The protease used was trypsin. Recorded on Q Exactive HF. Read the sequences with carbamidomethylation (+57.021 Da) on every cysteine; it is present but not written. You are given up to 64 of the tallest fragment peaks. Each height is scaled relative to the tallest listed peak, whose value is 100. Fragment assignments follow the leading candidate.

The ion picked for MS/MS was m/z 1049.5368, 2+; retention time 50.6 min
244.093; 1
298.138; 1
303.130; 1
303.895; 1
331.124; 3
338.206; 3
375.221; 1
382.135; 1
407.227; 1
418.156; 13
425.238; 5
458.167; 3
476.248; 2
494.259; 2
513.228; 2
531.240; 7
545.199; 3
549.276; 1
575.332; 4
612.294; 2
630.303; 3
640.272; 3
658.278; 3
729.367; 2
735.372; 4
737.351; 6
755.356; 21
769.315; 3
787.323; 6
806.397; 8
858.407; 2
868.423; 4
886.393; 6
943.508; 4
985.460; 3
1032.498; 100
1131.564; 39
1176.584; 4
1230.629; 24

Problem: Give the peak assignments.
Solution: QD internal 244.093, PEA internal 298.138, SSQ internal 303.130, SQD internal 331.124, b3 338.206, y3 375.221, b4-H2O 407.227, SSQD internal 418.156, b4 425.238, PEAC internal 458.167, b5-H2O 494.259, PEACS internal 545.199, y5 575.332, PEACSI internal 658.278, y6 735.372, b7-H2O 737.351, b7 755.356, y7 806.397, b8 868.423, y9 1032.498, y10 1131.564, y11 1230.629

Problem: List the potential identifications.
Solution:
#1 [-17.0265]-QLISSQDIVVPEACSIEVK (confidence 0.99)

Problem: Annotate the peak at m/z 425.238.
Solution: m/z 425.238 is b4: the first 4 residues (QLIS), charge 1+.

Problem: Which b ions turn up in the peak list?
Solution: b3, b4, b7 and b8.

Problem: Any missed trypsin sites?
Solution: Missed cleavages: none.

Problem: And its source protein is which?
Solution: Large ribosomal subunit protein uL6 alpha-beta domain-containing protein (PPAR00522_LOCUS15896, A0A6U0XEJ6, Polytomella parva), residues 3 to 21.